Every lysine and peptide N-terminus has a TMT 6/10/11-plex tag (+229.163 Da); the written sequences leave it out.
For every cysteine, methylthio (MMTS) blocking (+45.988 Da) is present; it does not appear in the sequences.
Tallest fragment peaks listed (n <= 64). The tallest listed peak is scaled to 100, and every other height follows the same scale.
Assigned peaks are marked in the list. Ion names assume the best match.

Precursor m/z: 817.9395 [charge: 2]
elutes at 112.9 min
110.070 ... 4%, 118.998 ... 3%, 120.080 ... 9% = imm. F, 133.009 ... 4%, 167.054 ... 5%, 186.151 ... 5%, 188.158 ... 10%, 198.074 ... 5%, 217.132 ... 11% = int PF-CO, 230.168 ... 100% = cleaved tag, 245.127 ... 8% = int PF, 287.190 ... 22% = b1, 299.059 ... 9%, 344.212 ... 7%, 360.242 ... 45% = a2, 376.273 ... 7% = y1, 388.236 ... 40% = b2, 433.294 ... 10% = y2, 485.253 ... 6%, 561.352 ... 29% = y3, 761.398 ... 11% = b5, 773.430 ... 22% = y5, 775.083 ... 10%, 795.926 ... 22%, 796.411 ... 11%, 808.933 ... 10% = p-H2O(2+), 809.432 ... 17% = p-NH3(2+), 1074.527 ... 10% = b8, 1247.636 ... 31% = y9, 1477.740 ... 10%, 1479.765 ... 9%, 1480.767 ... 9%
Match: GTPFETPDQGK [0.99]
Modified residues: only the fixed ones
Molecular formula: C67[13C]8H117N15[15N]2O23
Mass error: -4.5 ppm
Bond coverage: 7 of 10
Order not fixed by the main ion series: P3-E5, P7-D8

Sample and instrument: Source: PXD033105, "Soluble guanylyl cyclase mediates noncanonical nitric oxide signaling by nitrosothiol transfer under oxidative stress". Species listed for the study: Mus musculus and Rattus norvegicus. Digestion of the proteins employed trypsin. The spectra were recorded on Q Exactive HF.